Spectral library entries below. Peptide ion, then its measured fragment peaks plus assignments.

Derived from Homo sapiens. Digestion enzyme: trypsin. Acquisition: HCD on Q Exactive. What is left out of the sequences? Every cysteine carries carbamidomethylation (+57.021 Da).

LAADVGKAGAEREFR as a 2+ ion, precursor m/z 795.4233
110.071	4	?
129.102	10	?
157.133	3	a2
175.119	14	y1
185.128	8	b2
198.849	5	?
322.187	32	y2
371.192	11	b4
442.266	3	a5
451.229	4	y3
470.261	3	b5
560.795	7	y10++
601.816	6	y11-NH3++
607.329	6	y4
610.329	100	y11++
667.844	6	y12++
703.362	6	y13++
717.372	3	?
726.414	4	b8
733.297	5	?
738.879	5	y14++
765.407	6	?
774.409	3	?
777.901	4	?
786.416	18	parent-H2O++
786.909	48	parent-NH3++
847.405	6	y7-NH3
864.431	5	y7
898.474	4	?
918.440	9	y8-NH3
935.469	6	y8
964.480	3	?
983.515	3	b11
1103.559	11	y10-NH3
1120.583	6	y10
1240.666	6	a13
1268.657	23	b13
1387.736	4	a14
1415.724	7	b14
1433.738	5	?
Assignment confidence: 99%

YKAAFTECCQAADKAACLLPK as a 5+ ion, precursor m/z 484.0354
102.055	10	imm(E)
116.017	30	?
120.081	38	imm(F)
127.087	23	?
129.066	11	?
129.102	71	y1-H2O
130.086	10	y1-NH3
133.043	47	imm(C(cam))
136.076	42	imm(Y)
147.113	22	y1
155.081	9	?
178.064	19	?
226.118	12	?
226.155	19	y2-H2O
244.165	100	y2
248.635	17	?
277.161	9	?
292.166	11	b2
299.171	9	?
357.249	13	y3
399.209	12	?
434.239	9	b4
450.770	12	y8++
469.961	10	?
496.262	61	?
508.283	11	y9++
516.256	11	?
543.801	36	y10++
579.320	28	y11++
581.308	13	b5
588.378	8	?
593.593	13	?
630.364	8	y5
634.837	10	y12-NH3++
659.324	8	?
682.353	8	b6
701.400	17	y6
772.440	27	y7
811.398	12	b7
843.439	11	?
Assignment confidence: 99%

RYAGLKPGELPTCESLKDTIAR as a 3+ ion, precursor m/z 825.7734
110.071	24	?
129.102	22	?
175.119	16	y1
204.134	18	?
284.124	24	int PGE
317.218	13	?
397.208	20	int PGEL
460.287	32	y4
486.766	12	b9++
525.302	11	?
529.311	38	?
543.308	45	b10++
561.314	34	b5
575.314	20	y5
578.340	22	?
596.803	12	y10++
631.271	14	?
689.408	58	b6
695.852	84	y12++
703.409	25	y6
752.395	19	y13++
754.354	17	?
764.836	12	?
786.894	10	b14++
816.492	12	y7
819.775	26	parent-H2O+++
820.103	49	parent-NH3+++
893.952	25	y16++
903.524	31	y8
947.482	14	?
972.524	31	b9
1008.514	13	b18++
1032.568	21	y9
1057.614	23	a10
1062.498	26	?
1079.969	16	?
1085.608	47	b10
1192.598	24	y10
1293.645	19	y11
1390.698	100	y12
Assignment confidence: 99%